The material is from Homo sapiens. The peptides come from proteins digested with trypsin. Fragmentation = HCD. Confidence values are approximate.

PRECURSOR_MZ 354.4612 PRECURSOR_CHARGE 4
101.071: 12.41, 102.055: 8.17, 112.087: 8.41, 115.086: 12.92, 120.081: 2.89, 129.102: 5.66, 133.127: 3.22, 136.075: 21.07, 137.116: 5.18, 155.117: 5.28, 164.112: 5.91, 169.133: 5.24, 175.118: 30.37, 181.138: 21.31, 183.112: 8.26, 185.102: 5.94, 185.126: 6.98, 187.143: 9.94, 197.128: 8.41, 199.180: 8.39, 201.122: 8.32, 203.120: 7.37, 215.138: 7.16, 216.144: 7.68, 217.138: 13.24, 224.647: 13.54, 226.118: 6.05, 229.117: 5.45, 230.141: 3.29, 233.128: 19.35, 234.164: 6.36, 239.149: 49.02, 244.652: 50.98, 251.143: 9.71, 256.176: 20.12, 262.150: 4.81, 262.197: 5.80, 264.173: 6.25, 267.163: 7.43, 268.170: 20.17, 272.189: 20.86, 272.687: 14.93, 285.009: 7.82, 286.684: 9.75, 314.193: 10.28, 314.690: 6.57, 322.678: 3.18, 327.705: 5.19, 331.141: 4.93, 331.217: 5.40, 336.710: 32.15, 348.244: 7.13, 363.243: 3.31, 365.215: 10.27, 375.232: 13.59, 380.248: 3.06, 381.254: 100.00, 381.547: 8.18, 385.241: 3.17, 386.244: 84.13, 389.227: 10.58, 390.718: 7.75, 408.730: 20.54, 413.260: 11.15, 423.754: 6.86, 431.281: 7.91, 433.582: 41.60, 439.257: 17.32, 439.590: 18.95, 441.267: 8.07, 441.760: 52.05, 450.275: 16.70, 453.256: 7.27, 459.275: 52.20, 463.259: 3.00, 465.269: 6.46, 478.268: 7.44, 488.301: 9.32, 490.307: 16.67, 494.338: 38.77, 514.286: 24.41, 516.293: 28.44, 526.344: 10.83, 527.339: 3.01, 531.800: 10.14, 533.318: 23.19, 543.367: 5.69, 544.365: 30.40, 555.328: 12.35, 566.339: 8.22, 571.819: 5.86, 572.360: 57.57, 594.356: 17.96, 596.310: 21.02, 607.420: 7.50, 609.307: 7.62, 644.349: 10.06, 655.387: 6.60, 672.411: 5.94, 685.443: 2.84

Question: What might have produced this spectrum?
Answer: VRPYQVELVRR
Assignment confidence: 99%

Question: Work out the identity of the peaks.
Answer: immonium Q (101.07) | immonium E (102.06) | immonium R-17 (112.09) | immonium Y (136.08) | y1 (175.12) | b2-17 (239.15) | b2 (256.18) | y4^2 (272.19) | y2-17 (314.19) | b5^2 (322.68) | y5-18^2 (327.71) | y2 (331.22) | y5^2 (336.71) | y6^2 (386.24) | y3-17 (413.26) | y10^3 (439.26) | y10^3+i (439.59) | y7-18^2 (441.27) | y7-17^2 (441.76) | y7^2 (450.28) | b4 (516.29) | y4-17 (526.34) | y8^2 (531.80) | y4 (543.37) | y9-17^2 (571.82) | b5 (644.35) | y5-17 (655.39) | y5 (672.41)